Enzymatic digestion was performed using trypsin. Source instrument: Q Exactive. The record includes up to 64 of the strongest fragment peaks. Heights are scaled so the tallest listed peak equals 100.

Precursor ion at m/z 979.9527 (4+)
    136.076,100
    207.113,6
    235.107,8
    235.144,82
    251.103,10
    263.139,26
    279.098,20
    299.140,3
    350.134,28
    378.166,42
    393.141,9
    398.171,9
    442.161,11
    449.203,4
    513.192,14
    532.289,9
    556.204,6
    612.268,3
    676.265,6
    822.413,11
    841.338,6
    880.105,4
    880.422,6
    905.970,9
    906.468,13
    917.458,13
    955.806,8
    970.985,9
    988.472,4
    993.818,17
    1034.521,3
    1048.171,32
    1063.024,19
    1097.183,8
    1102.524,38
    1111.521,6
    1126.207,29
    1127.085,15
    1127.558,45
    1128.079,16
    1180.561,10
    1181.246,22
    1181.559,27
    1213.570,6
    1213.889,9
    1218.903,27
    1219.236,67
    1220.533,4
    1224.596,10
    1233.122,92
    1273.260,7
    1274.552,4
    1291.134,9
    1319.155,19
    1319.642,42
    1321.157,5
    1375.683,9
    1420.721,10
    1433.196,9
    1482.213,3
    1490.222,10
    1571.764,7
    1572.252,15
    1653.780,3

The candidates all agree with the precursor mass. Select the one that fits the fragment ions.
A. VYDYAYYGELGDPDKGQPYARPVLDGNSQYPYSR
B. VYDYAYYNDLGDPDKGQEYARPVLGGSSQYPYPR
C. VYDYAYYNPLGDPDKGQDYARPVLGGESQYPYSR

Choose B, VYDYAYYNDLGDPDKGQEYARPVLGGSSQYPYPR.

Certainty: 0.90
Marked peaks:
Y immonium	136.076
internal YA-CO	207.113
internal YA	235.107
a2	235.144
internal YD-CO	251.103
b2	263.139
internal YD	279.098
internal DYA	350.134
b3	378.166
internal YND	393.141
internal YAY	398.171
internal YDY	442.161
y4	532.289
internal YYND	556.204
b5	612.268
y22^3	822.413
y16^2	905.970
y16^2 iso1	906.468
y25^3	917.458
y26^3	955.806
y27^3	993.818
y18^2	1034.521
y28^3	1048.171
y19^2	1063.024
y29^3	1102.524
y10	1111.521
y30^3	1126.207
y20^2	1127.085
y31^3	1180.561
y32^3	1218.903
y32^3 iso1	1219.236
y11	1224.596
y22^2	1233.122
y33^3	1273.260
y24^2	1319.155
y25^2	1375.683
y13	1420.721
y26^2	1433.196
y27^2	1490.222
y28^2	1571.764